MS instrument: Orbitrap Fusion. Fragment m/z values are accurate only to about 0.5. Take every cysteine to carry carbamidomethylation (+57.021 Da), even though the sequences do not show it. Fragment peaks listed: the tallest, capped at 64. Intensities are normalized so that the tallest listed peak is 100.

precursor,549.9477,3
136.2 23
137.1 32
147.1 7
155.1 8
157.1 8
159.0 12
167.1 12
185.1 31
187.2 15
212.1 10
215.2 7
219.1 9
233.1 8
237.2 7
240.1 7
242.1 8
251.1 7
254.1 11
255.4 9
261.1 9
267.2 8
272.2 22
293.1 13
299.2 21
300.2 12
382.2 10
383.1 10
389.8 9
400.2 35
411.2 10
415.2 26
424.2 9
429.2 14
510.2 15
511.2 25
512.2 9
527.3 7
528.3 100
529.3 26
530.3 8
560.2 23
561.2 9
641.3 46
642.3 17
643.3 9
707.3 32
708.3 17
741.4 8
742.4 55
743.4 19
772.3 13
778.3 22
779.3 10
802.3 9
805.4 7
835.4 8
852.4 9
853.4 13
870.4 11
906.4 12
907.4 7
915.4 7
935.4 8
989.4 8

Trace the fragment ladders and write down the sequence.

Neutral mass 1646.821 Da (precursor m/z 549.9477, 3+).

y series (read from the C-terminus; start 19.018, water plus a proton):
y? 185.1: +166.1 = residues not identified by this step
y? 272.2: +87.1 = S
y? 400.2: +128.0 = K/Q
y? 528.3: +128.1 = K/Q
y? 641.3: +113.0 = L/I
y? 742.4: +101.1 = T
y? 870.4: +128.0 = K/Q
Subtracting the last y ion from MH+: 777.4 = residues not identified by this step

The b series goes from the N-terminus, and its starting value is a proton (1.007):
b? 429.2: +428.2 = residues not identified by this step
b? 560.2: +131.0 = M
b? 707.3: +147.1 = F
b? 778.3: +71.0 = A
b? 906.4: +128.1 = K/Q

That gives [428.2 Da]MFA(K/Q)TL(K/Q)(K/Q)S[166.1 Da]; these steps do not settle the rest. Mass does not tell L from I, so L stands for either.

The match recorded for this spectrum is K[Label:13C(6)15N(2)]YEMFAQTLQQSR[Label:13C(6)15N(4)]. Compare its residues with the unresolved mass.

428.2: K[Label:13C(6)15N(2)]YE, 428.215 by calculation
166.1: R[Label:13C(6)15N(4)], 166.109 by calculation
Calculated mass 1646.821 Da; observed 1646.821 Da.

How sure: secure, 99%
Labelled peaks: 167.1 (y1-H2O), 185.1 (y1), 215.2 (b3²⁺), 254.1 (y2-H2O), 272.2 (y2), 382.2 (y3-H2O), 383.1 (y3-NH3), 389.8 (b6²⁺), 400.2 (y3), 411.2 (b3-H2O), 429.2 (b3), 510.2 (y4-H2O), 511.2 (y4-NH3), 512.2 (y4-NH3 iso1), 528.3 (y4), 529.3 (y4 iso1), 560.2 (b4), 561.2 (b4 iso1), 641.3 (y5), 642.3 (y5 iso1), 707.3 (b5), 708.3 (b5 iso1), 742.4 (y6), 743.4 (y6 iso1), 778.3 (b6), 779.3 (b6 iso1), 852.4 (y7-H2O), 853.4 (y7-NH3), 870.4 (y7), 906.4 (b7), 907.4 (b7 iso1)